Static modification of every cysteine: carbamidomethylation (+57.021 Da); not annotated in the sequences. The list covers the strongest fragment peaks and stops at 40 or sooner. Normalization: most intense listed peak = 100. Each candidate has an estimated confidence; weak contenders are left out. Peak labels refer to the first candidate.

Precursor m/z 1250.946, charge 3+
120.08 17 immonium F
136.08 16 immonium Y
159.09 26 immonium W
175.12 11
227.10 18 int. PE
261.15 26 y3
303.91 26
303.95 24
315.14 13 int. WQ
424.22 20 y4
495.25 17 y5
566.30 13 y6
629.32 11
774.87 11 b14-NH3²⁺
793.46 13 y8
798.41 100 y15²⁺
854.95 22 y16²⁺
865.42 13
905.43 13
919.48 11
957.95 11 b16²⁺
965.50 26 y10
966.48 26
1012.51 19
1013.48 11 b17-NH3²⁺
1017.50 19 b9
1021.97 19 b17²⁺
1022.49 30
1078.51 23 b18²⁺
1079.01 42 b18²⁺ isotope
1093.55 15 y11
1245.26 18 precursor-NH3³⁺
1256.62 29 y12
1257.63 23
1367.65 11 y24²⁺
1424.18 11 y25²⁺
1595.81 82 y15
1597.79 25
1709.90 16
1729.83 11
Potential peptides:
1) LSFSNFAHLGQESFYWQLPEIYQGDKVAAYGGK (0.90)
Mods: none | Explained intensity: 71% | Species: Mus musculus | Order not shown by the fragments: L1-H8, G10-W16, P19-I21, G24-D25, K26-V27, G31-K33

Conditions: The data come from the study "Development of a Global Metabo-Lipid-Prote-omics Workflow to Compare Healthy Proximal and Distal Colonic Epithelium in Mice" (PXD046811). Sample source (organism): Mus musculus. The sample: genotype: wild type; health: healthy. Cleaved with trypsin. These are HCD spectra acquired on Q Exactive HF-X.